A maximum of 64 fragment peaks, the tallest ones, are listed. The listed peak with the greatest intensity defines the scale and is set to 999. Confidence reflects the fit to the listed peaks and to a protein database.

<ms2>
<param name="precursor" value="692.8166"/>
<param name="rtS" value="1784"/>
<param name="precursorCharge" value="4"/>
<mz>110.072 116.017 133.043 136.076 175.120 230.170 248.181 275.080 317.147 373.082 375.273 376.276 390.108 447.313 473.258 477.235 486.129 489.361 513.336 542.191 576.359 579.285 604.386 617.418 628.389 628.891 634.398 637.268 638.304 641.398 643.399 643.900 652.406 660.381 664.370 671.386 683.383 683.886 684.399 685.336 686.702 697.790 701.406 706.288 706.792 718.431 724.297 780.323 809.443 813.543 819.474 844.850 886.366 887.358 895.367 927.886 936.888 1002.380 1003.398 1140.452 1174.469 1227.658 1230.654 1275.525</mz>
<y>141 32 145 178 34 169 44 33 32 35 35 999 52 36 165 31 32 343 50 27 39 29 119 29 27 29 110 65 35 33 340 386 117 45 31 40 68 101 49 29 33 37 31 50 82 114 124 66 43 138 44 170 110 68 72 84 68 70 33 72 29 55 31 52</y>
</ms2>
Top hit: (+229.16)-C(+57.02)SC(+57.02)SYDATTHFETTC(+57.02)NDIK(+229.16), 99%
Modified residues: a TMT 6/10/11-plex tag on the N-terminus, carbamidomethylation on C1, carbamidomethylation on C3, carbamidomethylation on C15 and a TMT 6/10/11-plex tag on K19
Molecular formula: C109[13C]8H180N28[15N]2O41S3
Mass error: +2.9 ppm
Share of listed intensity explained: 58%
From protein: Rab GDP dissociation inhibitor alpha (Gdi1, P50398)
Taxon: Rattus norvegicus
Measured neutral mass: 2767.237 Da
Peptide ends: one end was not made by the enzyme
Order not shown by the fragments: C1-S2, A7-T8, T14-C15
Assigned peaks: 110.072: Imm-H; 133.043: Imm-C(cam); 136.076: Imm-Y; 230.170: intact tag; 275.080: internal C(+57.02)N; 376.276: y1; 390.108: internal C(+57.02)ND; 477.235: b2; 489.361: y2; 604.386: y3; 637.268: b3; 697.790: b10-H2O^2; 701.406: y4-NH3; 706.288: b4-H2O; 706.792: b10^2; 718.431: y4; 724.297: b4; 780.323: b11^2; 844.850: b12^2; 886.366: b13-H2O^2; 887.358: b5; 895.367: b13^2; 936.888: b14-H2O^2; 1002.380: b6; 1140.452: b17^2; 1174.469: b8; 1275.525: b9

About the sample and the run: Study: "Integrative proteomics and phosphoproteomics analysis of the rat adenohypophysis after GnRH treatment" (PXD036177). Sampled organism(s): Rattus norvegicus. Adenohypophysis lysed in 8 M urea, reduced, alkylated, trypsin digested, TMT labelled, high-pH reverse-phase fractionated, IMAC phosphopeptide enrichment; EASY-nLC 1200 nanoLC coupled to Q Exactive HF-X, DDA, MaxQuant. Sample conditions: material: adenohypophysis; multiplexed conditions: negative control and GnRH (gonadorelin) treated. Digestion was done with trypsin. Precursor fragmentation: HCD.